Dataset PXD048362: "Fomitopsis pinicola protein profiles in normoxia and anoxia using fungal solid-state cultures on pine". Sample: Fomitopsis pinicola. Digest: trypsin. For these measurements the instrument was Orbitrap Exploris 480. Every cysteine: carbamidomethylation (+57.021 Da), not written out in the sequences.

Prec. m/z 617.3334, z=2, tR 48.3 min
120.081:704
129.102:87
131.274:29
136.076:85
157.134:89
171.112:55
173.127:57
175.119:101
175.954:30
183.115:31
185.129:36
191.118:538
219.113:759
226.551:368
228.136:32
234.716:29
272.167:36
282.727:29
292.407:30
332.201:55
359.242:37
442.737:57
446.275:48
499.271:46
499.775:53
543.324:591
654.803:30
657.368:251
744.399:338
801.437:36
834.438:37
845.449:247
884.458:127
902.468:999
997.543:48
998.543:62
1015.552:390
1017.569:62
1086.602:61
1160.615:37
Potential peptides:
1. FALGTSNPSALR - confident, 99%
Molecular formula: C54H88N16O17
Calculated mass: 1232.6513 Da
Intensity explained: 84%
Cleavages seen: 10 of 11
Order taken from the database: A10-L11
Peak identities:
120.081:704 = Imm-F
129.102:87 = none
131.274:29 = none
136.076:85 = none
157.134:89 = int AL-CO
171.112:55 = int LG
173.127:57 = none
175.119:101 = y1
175.954:30 = none
183.115:31 = none
185.129:36 = int AL
191.118:538 = a2
219.113:759 = b2
226.551:368 = none
228.136:32 = none
234.716:29 = none
272.167:36 = none
282.727:29 = none
292.407:30 = none
332.201:55 = b3
359.242:37 = y3
442.737:57 = y9-H2O 2+
446.275:48 = y4
499.271:46 = y10-H2O 2+
499.775:53 = y10-NH3 2+
543.324:591 = y5
654.803:30 = none
657.368:251 = y6
744.399:338 = y7
801.437:36 = none
834.438:37 = none
845.449:247 = y8
884.458:127 = y9-H2O
902.468:999 = y9
997.543:48 = y10-H2O
998.543:62 = none
1015.552:390 = y10
1017.569:62 = none
1086.602:61 = y11
1160.615:37 = none